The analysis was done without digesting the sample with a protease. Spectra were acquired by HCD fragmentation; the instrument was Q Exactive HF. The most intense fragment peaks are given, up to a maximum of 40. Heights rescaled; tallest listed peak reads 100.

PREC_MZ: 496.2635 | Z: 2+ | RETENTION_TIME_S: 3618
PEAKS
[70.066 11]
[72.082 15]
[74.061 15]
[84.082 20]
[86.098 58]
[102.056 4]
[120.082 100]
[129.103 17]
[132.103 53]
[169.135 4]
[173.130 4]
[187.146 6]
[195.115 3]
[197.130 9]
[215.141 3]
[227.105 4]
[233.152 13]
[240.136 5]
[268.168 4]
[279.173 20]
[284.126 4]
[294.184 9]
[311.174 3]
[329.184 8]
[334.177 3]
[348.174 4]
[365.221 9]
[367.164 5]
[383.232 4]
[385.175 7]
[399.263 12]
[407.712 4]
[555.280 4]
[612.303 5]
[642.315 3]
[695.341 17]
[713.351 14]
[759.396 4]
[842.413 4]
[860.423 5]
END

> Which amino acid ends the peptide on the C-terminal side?
L/I, leucine or isoleucine.

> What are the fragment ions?
132.103 y1 +L
279.173 y2 +F
329.184 b3 +KEA
555.280 b5 +PE
612.303 b6 +G
713.351 b7 +T
860.423 b8 +F
240.136 b2-H2O
311.174 b3-H2O
695.341 b7-H2O
348.174 b7-H2O++
842.413 b8-H2O
227.105 internal PE
284.126 internal PEG
385.175 internal PEGT
70.066 imm. P
74.061 imm. T
84.082 imm. K-NH3
86.098 imm. L/I
102.056 imm. E
120.082 imm. F

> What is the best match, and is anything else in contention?
1. KEAPEGTFL	99%